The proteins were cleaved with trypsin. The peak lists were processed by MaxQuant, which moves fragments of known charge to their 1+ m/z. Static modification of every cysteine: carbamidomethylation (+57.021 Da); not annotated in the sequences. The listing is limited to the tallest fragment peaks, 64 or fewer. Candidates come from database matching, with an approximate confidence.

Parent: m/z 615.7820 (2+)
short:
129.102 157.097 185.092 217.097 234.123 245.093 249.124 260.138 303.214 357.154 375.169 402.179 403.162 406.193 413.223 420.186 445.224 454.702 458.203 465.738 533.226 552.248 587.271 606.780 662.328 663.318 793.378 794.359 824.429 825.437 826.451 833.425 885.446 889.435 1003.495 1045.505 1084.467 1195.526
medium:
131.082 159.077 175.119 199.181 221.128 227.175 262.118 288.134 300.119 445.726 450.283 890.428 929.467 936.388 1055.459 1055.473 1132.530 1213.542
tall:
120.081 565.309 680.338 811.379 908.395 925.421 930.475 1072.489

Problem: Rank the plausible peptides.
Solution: GTFNMDDFKR
Estimated probability: 99%
Alternative assignments: none

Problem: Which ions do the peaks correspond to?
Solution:
ion	m/z
imm(F)	120.081
a2	131.082
b2	159.077
y1	175.119
internal TF-CO	221.128
internal FN-CO	234.123
internal TF	249.124
internal FN	262.118
b3-H2O	288.134
y2	303.214
b4-H2O	402.179
b4-NH3	403.162
y6²⁺	406.193
b4	420.186
y3	450.283
y7-NH3²⁺	454.702
y4	565.309
y9²⁺	587.271
precursor-H2O²⁺	606.780
y5-H2O	662.328
y5-NH3	663.318
y5	680.338
y6-NH3	794.359
y6	811.379
y7-NH3	908.395
y7	925.421
y8-NH3	1055.459
y8	1072.489

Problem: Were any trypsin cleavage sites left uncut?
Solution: The missed-cleavage count is 1, with no cut after K9.

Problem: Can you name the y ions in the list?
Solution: y1, y2, y3, y4, y5, y6, y7, y8 and y9.